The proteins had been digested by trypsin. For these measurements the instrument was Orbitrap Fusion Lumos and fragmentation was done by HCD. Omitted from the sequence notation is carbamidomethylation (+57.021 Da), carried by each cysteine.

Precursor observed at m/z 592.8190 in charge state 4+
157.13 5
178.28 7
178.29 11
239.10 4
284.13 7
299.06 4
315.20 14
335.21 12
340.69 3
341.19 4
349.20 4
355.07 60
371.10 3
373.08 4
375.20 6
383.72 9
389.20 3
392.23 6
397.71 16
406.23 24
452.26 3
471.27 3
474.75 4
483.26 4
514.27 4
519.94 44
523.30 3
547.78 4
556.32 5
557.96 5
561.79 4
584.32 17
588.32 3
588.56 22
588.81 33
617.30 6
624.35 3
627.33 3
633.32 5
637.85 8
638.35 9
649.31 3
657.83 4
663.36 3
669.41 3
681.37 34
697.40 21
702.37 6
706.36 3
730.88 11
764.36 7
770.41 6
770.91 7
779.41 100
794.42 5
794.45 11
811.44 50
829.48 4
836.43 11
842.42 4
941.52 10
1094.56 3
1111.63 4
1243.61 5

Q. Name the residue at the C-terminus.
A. That is lysine (K).

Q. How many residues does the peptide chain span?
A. Number of residues: 22.

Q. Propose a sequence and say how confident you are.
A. ALRDQLNPGEYGLFLGTAHPAK
P(correct): 0.99
Alternatives: none in contention

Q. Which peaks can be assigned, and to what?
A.
157.13 a2
284.13 int. PGE
315.20 y3
340.69 b6-NH3++
341.19 y7++
349.20 b6++
397.71 b7-NH3++
406.23 b7++
452.26 y4
471.27 y9++
474.75 b9-NH3++
483.26 b9++
519.94 y15+++
523.30 y5
547.78 b10++
556.32 y11++
557.96 y16+++
584.32 b5
588.32 p-H2O++++
588.56 p-NH3++++
588.81 p-NH3++++ 13C
617.30 int. PGEYGL
624.35 y6
637.85 y12++
638.35 y12++ 13C
649.31 b12-NH3++
657.83 b12++
663.36 y7-H2O
669.41 a6
681.37 y7
697.40 b6
702.37 y13++
730.88 y14++
770.41 y15-H2O++
770.91 y15-H2O++ 13C
779.41 y15++
794.42 b7-NH3
794.45 y8
811.44 b7
836.43 y16++
941.52 y9
1094.56 b10
1111.63 y11

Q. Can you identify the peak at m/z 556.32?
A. What appears at m/z 556.32 is y11++, namely the last 11 residues (GLFLGTAHPAK), charge 2+.

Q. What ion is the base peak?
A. That peak, m/z 779.41, is y15++: the last 15 residues (PGEYGLFLGTAHPAK), charge 2+.

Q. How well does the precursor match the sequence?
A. Calculation gives m/z 592.8157, hence an error of +5.6 ppm.